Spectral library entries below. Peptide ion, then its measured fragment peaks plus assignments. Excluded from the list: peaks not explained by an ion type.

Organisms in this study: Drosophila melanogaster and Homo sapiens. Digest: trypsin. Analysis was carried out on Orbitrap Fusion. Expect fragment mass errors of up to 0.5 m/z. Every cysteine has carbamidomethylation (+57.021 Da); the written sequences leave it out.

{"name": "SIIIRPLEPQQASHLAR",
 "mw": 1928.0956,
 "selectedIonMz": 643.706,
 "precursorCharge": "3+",
 "peak_mz": [173.16, 175.16, 201.12, 496.30, 504.36, 577.04, 583.28, 654.31, 655.27, 680.29, 681.25, 751.91, 782.30, 808.49, 856.15, 865.06, 922.49, 923.44, 1007.43],
 "int": [63, 10, 20, 12, 31, 14, 29, 25, 10, 57, 22, 12, 27, 32, 15, 100, 45, 14, 12],
 "annotation": ["a2+", "y1+", "b2+", "y4+", "y9++", "y15+++", "y5+ or b5+", "y6+", "y6+ M+1", "b6+", "b6+ M+1", "y13++", "y7+", "y14++", "y15-H2O++", "y15++", "b8+", "b8+ M+1", "y9+"]}
Estimated confidence: 99%

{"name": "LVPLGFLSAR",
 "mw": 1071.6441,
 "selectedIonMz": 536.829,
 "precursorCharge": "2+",
 "peak_mz": [120.03, 175.07, 185.10, 213.13, 310.18, 333.20, 430.79, 446.18, 593.26, 650.24, 651.25, 763.33, 764.26, 860.38, 861.45],
 "int": [7, 9, 34, 18, 9, 6, 100, 10, 6, 91, 25, 34, 11, 53, 28],
 "annotation": ["immonium F", "y1+", "a2+", "b2+", "b3+", "y3+", "y8++", "y4+", "y5+", "y6+", "y6+ M+1", "y7+", "y7+ M+1", "y8+", "y8+ M+1"]}
Estimated confidence: 99%

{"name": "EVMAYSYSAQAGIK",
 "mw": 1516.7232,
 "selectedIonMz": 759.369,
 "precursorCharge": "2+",
 "peak_mz": [129.11, 136.04, 147.07, 201.18, 211.10, 229.16, 317.20, 342.10, 360.12, 388.20, 413.15, 431.14, 516.26, 587.29, 663.20, 674.30, 675.24, 837.35, 838.31, 924.37, 925.39, 1087.39, 1088.41, 1158.45, 1159.46, 1289.48],
 "int": [9, 21, 9, 59, 11, 62, 14, 47, 28, 19, 22, 17, 10, 18, 6, 39, 10, 39, 13, 100, 38, 69, 35, 35, 15, 9],
 "annotation": ["y1-H2O+", "immonium Y", "y1+", "a2+", "b2-H2O+", "b2+", "y3+", "b3-H2O+", "b3+", "y4+", "b4-H2O+", "b4+", "y5+", "y6+", "b6-H2O+", "y7+", "y7+ M+1", "y8+", "y8+ M+1", "y9+", "y9+ M+1", "y10+", "y10+ M+1", "y11+", "y11+ M+1", "y12+"]}
Estimated confidence: 99%

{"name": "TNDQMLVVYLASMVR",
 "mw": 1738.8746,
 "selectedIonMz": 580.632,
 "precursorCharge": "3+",
 "peak_mz": [136.04, 175.10, 257.12, 274.08, 401.71, 405.18, 451.22, 459.10, 492.20, 493.14, 545.14, 563.21, 564.18, 572.02, 590.01, 676.24, 677.27, 685.17, 686.21, 703.15, 785.24, 802.18, 839.31, 840.33, 884.31, 901.31, 938.40, 939.36, 1037.41],
 "int": [86, 11, 5, 6, 5, 12, 5, 6, 47, 7, 6, 100, 20, 5, 13, 53, 13, 10, 11, 18, 14, 24, 56, 18, 10, 22, 21, 8, 5],
 "annotation": ["immonium Y", "y1+", "y2-NH3+", "y2+", "b7++", "y3+", "b8++", "b4+", "y4+", "y4+ M+1", "y5-H2O+", "y5+", "y5+ M+1", "b5-H2O+", "b5+", "y6+", "y6+ M+1", "b6-H2O+", "b6-NH3+", "b6+", "b7-NH3+", "b7+", "y7+", "y7+ M+1", "b8-NH3+", "b8+", "y8+", "y8+ M+1", "y9+"]}
Estimated confidence: 99%